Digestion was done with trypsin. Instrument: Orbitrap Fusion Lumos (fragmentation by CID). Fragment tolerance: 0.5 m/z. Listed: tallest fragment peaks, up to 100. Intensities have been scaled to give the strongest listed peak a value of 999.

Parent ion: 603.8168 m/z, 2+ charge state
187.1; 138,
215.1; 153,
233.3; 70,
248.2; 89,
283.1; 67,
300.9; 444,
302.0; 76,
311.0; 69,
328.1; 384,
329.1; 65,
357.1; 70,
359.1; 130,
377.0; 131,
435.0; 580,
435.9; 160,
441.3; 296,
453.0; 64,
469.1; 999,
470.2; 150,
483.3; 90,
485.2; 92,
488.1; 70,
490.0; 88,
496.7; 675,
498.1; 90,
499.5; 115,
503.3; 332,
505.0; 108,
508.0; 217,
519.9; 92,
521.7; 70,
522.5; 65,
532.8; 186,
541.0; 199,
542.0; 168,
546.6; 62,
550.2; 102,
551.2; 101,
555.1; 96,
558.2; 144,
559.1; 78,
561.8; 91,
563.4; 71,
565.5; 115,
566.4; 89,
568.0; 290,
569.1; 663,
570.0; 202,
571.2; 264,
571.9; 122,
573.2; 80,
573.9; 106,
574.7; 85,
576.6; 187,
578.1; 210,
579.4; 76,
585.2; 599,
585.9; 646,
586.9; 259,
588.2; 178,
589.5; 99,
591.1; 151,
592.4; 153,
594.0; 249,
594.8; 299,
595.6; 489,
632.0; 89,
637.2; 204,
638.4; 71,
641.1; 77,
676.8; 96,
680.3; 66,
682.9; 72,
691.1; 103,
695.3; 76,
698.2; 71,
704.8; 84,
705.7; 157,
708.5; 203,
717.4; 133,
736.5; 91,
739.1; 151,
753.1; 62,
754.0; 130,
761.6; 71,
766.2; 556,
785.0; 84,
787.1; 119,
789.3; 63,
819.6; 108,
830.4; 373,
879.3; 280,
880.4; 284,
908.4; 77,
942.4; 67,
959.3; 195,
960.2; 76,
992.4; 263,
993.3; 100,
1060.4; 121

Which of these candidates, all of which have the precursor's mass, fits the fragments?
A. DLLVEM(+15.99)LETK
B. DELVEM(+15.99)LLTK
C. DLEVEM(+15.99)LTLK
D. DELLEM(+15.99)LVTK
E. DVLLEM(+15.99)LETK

The answer is E. The number of matched b and y ions is 12 for A, 6 for B, 5 for C, 5 for D and 17 for E.

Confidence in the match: 0.99
Peak labels: 496.7 -> y8++; 766.2 -> y6+; 595.6 -> p-NH3++; 328.1 -> b3+; 830.4 -> b7+; 594.8 -> p-H2O++; 441.3 -> b4+; 879.3 -> y7+; 992.4 -> y8+; 637.2 -> y5+; 215.1 -> b2+; 187.1 -> a2+; 377.0 -> y3+; 359.1 -> y3-H2O+; 1060.4 -> b9+; 993.3 -> y8+ isotope; 638.4 -> y5+ isotope; 942.4 -> b8-NH3+